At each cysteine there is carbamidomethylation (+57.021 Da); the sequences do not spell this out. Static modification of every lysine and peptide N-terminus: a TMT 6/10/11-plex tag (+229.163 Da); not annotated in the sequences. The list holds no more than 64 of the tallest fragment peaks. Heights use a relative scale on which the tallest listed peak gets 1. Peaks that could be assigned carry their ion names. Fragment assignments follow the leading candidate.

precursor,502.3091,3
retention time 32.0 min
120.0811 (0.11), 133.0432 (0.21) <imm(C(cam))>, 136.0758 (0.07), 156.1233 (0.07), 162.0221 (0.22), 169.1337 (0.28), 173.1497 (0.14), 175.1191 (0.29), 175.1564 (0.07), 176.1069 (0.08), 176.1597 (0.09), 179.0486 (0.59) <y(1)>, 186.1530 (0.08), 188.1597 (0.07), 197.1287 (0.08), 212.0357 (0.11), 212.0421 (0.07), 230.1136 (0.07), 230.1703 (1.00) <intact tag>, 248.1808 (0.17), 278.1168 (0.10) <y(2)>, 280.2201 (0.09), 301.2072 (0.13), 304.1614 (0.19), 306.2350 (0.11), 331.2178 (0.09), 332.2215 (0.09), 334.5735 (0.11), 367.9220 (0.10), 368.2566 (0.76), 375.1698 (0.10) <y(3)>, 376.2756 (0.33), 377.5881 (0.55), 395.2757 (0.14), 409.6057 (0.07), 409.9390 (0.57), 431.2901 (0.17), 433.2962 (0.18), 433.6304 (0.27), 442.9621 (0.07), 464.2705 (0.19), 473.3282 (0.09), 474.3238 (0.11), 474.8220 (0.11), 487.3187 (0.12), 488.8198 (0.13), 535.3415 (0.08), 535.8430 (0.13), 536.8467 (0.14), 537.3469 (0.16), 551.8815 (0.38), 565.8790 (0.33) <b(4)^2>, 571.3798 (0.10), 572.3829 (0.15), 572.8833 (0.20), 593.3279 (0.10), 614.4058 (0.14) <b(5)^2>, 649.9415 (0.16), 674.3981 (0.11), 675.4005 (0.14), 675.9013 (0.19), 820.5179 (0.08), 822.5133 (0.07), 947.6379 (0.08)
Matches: {"KKGEPVC": "probable"}
Modifications: only the fixed ones | Chemical formula: C58[13C]12H120N13[15N]3O17S | Share of listed intensity explained: 21% | Backbone bonds with an ion: 3 of 6 | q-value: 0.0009 | Order not shown by the fragments: K1-E4

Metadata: Organism of origin: Mus musculus. Sample details: material: liver. The proteins had been digested by trypsin. Analysis was carried out on Q Exactive HF.